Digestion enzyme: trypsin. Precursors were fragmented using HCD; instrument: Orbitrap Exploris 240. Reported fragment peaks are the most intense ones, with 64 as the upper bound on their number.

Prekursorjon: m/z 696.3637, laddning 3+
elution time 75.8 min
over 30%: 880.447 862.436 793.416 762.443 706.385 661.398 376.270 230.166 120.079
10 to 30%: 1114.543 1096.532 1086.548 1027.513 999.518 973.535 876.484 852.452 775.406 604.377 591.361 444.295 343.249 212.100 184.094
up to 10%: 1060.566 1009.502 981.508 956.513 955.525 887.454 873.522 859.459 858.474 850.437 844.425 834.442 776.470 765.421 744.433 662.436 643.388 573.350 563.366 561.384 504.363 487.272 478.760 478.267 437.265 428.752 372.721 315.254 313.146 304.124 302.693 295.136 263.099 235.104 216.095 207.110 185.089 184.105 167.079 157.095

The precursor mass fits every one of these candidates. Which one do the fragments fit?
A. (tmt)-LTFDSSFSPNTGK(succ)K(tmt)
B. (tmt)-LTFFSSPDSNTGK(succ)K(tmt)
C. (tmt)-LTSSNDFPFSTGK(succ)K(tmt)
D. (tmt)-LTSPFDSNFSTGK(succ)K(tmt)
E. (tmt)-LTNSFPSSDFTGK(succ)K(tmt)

Choice A, (tmt)-LTFDSSFSPNTGK(succ)K(tmt).

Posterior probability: 0.90
Interpreted peaks: y(1)+ at 376.270, y(2)+ at 604.377, y(2)++ at 302.693, y(3)+ at 661.398, y(4)+ at 762.443, y(5)+ at 876.484, y(6)+ at 973.535, y(6)++ at 487.272, y(7)+ at 1060.566, b(1)+ at 343.249, b(2)+ at 444.295, b(3)+ at 591.361, b(4)+ at 706.385, b(5)+ at 793.416, b(6)+ at 880.447, b(7)+ at 1027.513, b(8)+ at 1114.543, y(3)-H2O+ at 643.388, y(4)-H2O+ at 744.433, y(4)-H2O++ at 372.721, y(5)-H2O+ at 858.474, y(5)-NH3+ at 859.459, y(6)-H2O+ at 955.525, y(6)-NH3+ at 956.513, y(6)-H2O++ at 478.267, y(6)-NH3++ at 478.760, b(3)-H2O+ at 573.350, b(5)-H2O+ at 775.406, b(6)-H2O+ at 862.436, b(7)-H2O+ at 1009.502, b(8)-H2O+ at 1096.532, a(1)+ at 315.254, a(3)+ at 563.366, a(5)+ at 765.421, a(6)+ at 852.452, a(7)+ at 999.518, a(8)+ at 1086.548, internal-SP-CO at 157.095, internal-SP-H2O at 167.079, internal-PN-CO at 184.105, internal-SP at 185.089, internal-SF-CO at 207.110, internal-PN at 212.100, internal-NT at 216.095, internal-SF at 235.104, internal-FD at 263.099, internal-PNT-H2O at 295.136, internal-PNT at 313.146, immonium F at 120.079, cleaved tag at 230.166